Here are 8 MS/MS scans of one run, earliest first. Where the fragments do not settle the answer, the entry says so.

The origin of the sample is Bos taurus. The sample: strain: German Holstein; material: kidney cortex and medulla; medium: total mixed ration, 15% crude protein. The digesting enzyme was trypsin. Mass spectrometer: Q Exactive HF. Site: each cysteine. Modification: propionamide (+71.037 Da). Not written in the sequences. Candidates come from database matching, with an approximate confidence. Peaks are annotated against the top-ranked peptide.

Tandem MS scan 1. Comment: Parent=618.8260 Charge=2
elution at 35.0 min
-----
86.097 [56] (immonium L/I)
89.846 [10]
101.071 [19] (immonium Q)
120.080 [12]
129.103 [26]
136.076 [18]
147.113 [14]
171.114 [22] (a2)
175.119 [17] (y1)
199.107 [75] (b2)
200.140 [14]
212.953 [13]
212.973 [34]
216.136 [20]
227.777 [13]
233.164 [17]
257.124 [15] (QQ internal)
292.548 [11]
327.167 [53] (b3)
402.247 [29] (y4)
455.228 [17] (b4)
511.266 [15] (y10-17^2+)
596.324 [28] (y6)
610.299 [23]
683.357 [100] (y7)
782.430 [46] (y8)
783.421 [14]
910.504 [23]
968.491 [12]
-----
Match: [+27.9949]-GLQQVSGHGGLR
Chance of being right: 85%
Other possibilities: none

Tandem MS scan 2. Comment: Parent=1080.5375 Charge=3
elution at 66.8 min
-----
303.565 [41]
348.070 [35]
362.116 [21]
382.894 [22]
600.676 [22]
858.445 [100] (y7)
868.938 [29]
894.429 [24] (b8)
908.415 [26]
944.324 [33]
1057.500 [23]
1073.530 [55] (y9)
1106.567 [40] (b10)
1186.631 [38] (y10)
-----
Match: VMPHTEAQIVNTETGTLTELNTPGELCIR via the M+1 peak
Chance of being right: 35%
Other possibilities: VMPHTEAQIVN[+0.9840]TETGTLTELNTPGELCIR (25%)

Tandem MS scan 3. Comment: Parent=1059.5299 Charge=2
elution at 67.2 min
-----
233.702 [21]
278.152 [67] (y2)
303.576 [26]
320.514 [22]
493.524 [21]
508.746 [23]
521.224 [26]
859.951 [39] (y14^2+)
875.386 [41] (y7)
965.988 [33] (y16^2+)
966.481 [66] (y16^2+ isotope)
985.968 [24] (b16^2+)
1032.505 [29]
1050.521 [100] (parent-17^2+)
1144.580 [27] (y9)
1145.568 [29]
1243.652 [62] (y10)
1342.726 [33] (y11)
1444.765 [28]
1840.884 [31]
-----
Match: WPDFQTVVIRPQEQDMK via the M+1 peak
Chance of being right: 99%
Other possibilities: none

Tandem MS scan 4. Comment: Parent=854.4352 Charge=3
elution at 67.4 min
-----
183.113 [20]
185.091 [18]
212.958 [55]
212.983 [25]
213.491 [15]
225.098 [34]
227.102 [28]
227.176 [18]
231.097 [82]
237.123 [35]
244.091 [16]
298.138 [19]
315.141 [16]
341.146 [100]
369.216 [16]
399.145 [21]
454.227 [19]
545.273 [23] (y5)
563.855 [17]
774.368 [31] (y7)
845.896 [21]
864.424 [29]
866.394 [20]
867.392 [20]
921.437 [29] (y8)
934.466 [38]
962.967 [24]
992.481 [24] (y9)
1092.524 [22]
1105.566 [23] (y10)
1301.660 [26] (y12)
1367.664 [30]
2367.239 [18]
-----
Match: RCVSSLQVAN[+0.9840]EPVLAFTQGSPER via the M+1 peak
Chance of being right: 55%
Other possibilities: RCVSSLQVANEPVLAFTQGSPER via the M+2 peak (25%); RCVSSLQ[+0.9840]VANEPVLAFTQGSPER via the M+1 peak (10%)

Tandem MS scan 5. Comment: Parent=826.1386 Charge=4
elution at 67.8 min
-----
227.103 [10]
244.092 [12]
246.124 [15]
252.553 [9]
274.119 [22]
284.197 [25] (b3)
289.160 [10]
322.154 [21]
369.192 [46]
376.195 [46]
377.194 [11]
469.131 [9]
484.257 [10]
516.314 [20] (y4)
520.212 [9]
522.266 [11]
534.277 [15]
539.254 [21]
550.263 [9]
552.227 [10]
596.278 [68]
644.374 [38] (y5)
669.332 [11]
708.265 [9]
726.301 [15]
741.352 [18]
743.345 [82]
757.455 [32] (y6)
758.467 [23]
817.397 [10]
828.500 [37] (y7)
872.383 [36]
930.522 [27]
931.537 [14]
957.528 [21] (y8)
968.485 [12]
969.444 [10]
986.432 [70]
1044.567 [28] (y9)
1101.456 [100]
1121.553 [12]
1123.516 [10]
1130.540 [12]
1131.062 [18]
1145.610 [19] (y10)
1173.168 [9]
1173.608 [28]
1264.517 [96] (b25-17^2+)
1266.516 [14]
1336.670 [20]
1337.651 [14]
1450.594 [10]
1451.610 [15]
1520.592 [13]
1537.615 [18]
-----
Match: AVLASM[+15.9949]DN[+0.9840]ENMHTPDIGGQGTTSEAIQDIIR
Chance of being right: 30%
Other possibilities: AVLASM[+15.9949]DNEN[+0.9840]MHTPDIGGQGTTSEAIQDIIR (30%); AVLASM[+15.9949]DNENMHTPDIGGQGTTSEAIQDIIR via the M+1 peak (10%); AVLASMDNENM[+15.9949]HTPDIGGQGTTSEAIQDIIR via the M+1 peak (10%)

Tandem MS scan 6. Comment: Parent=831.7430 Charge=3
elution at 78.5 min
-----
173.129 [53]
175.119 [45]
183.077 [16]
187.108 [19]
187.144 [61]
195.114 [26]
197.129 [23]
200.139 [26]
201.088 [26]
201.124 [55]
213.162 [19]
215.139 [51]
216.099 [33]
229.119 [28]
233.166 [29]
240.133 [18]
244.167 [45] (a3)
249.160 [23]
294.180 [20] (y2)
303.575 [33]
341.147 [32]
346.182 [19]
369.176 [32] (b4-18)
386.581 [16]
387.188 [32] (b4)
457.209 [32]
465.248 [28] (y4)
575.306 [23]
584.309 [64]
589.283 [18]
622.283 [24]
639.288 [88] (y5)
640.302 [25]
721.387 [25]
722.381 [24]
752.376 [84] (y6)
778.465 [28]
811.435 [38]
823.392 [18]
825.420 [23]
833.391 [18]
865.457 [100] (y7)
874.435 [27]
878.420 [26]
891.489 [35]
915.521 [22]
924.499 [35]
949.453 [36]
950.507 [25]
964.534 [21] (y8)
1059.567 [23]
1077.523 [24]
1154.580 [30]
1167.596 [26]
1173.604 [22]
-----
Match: TGLDIYEGYGQTETVLICGNFK via the M+1 peak
Chance of being right: 90%
Other possibilities: none

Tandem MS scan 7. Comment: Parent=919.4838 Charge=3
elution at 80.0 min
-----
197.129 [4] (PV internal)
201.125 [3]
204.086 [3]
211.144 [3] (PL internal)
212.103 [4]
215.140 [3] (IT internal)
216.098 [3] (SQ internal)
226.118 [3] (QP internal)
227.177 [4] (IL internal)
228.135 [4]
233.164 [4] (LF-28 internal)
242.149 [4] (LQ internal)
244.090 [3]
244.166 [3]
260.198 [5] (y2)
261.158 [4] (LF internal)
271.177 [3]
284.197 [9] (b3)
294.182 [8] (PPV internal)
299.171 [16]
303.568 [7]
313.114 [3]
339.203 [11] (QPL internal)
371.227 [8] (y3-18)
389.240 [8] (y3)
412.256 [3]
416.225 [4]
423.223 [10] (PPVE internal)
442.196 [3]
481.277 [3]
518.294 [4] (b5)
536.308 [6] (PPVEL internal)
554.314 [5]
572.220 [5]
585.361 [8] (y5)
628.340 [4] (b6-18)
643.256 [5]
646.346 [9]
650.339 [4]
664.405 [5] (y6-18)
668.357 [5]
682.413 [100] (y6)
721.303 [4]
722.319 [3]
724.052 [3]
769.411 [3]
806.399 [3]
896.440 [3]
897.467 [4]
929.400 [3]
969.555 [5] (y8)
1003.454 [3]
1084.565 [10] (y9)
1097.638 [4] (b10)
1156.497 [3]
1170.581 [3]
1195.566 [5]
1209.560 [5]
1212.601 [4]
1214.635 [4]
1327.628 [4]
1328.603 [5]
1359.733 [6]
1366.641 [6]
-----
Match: GILFSQPLQITDTQQDCIPPVELK via the M+2 peak
Chance of being right: 80%
Other possibilities: none

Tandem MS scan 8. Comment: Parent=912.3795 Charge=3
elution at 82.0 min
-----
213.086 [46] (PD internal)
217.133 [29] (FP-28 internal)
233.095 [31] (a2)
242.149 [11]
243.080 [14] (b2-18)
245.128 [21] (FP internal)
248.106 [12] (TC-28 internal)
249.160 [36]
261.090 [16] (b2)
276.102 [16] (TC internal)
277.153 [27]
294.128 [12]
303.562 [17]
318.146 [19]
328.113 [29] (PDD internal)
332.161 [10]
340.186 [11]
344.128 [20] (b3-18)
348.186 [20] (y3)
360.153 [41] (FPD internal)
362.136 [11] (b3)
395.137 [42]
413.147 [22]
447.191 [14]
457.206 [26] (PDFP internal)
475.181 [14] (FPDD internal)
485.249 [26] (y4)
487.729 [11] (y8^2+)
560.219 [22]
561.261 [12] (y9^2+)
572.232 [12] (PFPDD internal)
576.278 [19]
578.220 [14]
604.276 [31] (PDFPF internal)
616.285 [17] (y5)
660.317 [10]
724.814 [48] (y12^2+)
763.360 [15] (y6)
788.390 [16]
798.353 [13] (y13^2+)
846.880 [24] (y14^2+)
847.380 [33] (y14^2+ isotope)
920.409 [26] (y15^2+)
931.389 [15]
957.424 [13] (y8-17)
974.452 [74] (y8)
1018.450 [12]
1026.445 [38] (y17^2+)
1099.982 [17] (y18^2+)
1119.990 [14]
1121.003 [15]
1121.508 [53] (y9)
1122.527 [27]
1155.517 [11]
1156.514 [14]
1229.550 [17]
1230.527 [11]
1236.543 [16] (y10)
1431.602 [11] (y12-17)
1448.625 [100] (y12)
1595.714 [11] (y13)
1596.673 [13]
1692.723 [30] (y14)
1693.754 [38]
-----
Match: EMTCFPDFPFPDDFPNFMHNSK via the M+1 peak
Chance of being right: 90%
Other possibilities: none